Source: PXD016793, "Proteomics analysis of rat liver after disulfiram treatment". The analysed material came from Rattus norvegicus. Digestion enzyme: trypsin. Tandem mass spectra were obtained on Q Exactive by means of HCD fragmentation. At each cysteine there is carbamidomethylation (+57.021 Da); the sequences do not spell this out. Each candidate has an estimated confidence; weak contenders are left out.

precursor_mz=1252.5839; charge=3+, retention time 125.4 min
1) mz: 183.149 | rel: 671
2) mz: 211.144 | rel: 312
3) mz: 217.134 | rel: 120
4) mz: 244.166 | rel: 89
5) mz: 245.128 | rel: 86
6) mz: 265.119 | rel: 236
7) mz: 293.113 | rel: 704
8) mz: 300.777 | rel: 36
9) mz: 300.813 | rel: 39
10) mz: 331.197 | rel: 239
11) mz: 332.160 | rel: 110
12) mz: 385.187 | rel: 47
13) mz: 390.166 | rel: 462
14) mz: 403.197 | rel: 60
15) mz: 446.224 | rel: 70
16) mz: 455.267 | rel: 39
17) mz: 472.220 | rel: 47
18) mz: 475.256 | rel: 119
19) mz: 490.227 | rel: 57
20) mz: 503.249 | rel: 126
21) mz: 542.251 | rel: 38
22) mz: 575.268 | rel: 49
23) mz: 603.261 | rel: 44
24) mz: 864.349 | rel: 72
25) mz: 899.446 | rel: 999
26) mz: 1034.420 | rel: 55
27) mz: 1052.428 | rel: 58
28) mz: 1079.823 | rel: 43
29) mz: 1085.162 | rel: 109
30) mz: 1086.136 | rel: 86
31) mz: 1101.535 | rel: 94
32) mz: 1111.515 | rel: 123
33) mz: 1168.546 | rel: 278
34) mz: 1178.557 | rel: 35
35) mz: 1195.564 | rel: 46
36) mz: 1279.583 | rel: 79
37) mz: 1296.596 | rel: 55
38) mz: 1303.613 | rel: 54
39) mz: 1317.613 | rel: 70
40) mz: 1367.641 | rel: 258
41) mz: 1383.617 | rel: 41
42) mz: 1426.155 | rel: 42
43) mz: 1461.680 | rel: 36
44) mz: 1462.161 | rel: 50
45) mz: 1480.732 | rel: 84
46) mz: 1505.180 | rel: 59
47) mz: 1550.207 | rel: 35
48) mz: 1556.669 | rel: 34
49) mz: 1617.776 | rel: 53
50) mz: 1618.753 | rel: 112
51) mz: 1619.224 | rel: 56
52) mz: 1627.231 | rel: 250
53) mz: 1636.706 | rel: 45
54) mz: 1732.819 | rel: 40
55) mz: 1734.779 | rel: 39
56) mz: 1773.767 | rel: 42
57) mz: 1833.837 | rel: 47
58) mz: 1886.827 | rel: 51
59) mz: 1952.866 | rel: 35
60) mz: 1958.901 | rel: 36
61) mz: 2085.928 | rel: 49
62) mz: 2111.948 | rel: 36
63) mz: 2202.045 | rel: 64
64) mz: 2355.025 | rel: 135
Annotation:
mz,ion
183.149,internal-PI-CO
211.144,internal-PI
217.134,internal-PF-CO
244.166,y2
245.128,internal-PF
265.119,a2
293.113,b2
331.197,y3
332.160,internal-PFS
390.166,b3
403.197,internal-PFSA
446.224,y4
455.267,internal-PIPF
475.256,a4
490.227,internal-PFSAS
503.249,b4
575.268,y5
899.446,y8
1101.535,y21++
1111.515,y10
1168.546,y11
1195.564,y23++
1279.583,y12-NH3
1296.596,y12
1367.641,y13
1426.155,y27++
1461.680,y28++
1480.732,y14
1505.180,y29++
1617.776,y15
1618.753,y31-NH3++
1627.231,y31++
1732.819,y16
1734.779,b16-H2O
1833.837,y17
2202.045,y21
Proposed sequence: YEPIPFSASMNESTPTGITDHIAQGPDPNLEDSPK [0.99]
Mods: none
Molecular formula: C163H247N41O59S
Theoretical neutral mass: 3754.7309 Da
Precursor error: -0.3 ppm
Bonds covered: 21 of 34
Protein: OCIA domain-containing protein 1 (Ociad1, Q5XIG4)
Position in protein: 161-195
Species: Rattus norvegicus
Residues the ladder does not order: Y1-E2, P5-F6, S9-E12, S13-T14, P15-I18, P26-D27, P28-L30, P34-K35